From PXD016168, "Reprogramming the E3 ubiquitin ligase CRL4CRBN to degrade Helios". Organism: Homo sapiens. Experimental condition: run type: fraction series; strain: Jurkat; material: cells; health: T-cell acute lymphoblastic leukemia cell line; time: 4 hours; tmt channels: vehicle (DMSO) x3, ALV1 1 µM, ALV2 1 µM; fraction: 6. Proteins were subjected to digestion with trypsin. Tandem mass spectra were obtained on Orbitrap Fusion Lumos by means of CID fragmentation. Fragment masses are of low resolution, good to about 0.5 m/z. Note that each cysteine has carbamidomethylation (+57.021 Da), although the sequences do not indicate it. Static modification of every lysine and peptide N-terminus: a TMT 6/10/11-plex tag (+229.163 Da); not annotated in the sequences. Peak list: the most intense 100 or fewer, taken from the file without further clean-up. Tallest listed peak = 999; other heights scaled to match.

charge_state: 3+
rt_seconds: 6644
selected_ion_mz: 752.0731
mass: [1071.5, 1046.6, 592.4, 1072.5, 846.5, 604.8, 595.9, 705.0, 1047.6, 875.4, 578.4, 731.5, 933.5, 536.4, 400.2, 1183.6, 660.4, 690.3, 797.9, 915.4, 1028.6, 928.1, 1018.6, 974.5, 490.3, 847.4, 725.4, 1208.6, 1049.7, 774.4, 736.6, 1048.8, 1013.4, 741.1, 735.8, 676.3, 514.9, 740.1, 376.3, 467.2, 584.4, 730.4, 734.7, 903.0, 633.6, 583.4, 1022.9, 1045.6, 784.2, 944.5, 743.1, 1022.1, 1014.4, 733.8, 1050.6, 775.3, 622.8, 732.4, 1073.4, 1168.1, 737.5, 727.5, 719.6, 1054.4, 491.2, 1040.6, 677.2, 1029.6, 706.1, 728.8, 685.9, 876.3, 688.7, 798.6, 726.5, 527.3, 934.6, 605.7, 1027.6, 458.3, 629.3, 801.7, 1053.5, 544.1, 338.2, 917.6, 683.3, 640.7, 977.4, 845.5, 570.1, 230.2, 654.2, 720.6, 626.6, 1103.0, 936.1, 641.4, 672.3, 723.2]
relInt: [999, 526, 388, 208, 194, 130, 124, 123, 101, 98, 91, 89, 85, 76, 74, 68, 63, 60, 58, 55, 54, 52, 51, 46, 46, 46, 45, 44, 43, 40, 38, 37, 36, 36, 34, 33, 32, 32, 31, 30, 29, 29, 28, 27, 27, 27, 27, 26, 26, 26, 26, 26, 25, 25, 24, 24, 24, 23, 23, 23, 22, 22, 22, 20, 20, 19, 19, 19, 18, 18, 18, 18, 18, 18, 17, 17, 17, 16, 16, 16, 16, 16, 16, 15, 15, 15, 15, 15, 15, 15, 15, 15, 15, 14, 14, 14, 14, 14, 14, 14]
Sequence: AVPSFDSLHPVTNPITSSR (prob. 0.99)
Molecular formula: C97[13C]4H161N26[15N]O31
Calculated monoisotopic mass: 2253.1956 Da
Cleavages seen: 12 of 18
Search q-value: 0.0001
Measured neutral mass: 2253.197 Da
Peak assignments: y6 at 660.4; y7 at 774.4; y8 at 875.4; y9 at 974.5; y10 at 1071.5; y10^2+ at 536.4; y11 at 1208.6; y11^2+ at 604.8; y13^2+ at 705.0; y17^2+ at 928.1; b2 at 400.2; b4 at 584.4; b5 at 731.5; b7 at 933.5; b8 at 1046.6; b9 at 1183.6; b9^2+ at 592.4; b11^2+ at 690.3; b13^2+ at 797.9; b15^2+ at 903.0; y11-18^2+ at 595.9; b7-18 at 915.4; b8-18 at 1028.6; a8 at 1018.6; b6 or b14^2+ at 846.5; b5 isotope at 732.4; y7 isotope at 775.3; y8 isotope at 876.3; b7 isotope at 934.6; b8-18 isotope at 1029.6; b8 isotope at 1047.6; y10 isotope at 1072.5